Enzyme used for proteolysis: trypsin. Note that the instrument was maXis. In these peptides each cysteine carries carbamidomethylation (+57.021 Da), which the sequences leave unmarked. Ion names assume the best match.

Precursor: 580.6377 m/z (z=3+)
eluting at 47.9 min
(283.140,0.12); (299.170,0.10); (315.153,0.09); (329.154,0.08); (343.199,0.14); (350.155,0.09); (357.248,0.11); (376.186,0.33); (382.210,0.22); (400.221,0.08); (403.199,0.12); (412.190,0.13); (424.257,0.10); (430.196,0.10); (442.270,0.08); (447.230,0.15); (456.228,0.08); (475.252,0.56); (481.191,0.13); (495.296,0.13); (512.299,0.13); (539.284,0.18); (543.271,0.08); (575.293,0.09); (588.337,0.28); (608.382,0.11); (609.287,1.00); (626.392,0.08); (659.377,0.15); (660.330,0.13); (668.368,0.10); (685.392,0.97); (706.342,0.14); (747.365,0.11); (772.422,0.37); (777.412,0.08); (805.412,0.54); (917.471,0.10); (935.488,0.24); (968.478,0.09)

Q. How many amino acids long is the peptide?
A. Residues: 14.

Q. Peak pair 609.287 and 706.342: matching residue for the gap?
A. Gap of 97.055 observed, consistent with residue mass 97.053 for proline (P).

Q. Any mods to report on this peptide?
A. Nope.

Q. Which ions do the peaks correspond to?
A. y3 376.186 | y4 475.252 | y5 588.337 | y6 685.392 | y6^2 343.199 | y7 772.422 | y8 935.488 | b4 609.287 | b5 706.342 | b6 805.412 | b7 968.478 | y6-17 668.368 | y8-18 917.471 | a6 777.412 | int PLVN 424.257 | int PVYS 447.230 | int MWY 481.191 | int PLVND 539.284

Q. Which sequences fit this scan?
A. KMWYPVYSPLVNDK - high, 99%

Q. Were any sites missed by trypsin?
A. Number missed: 1, directly after K1.

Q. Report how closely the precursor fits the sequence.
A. With a calculated m/z of 580.6324, the error comes to +9.2 ppm.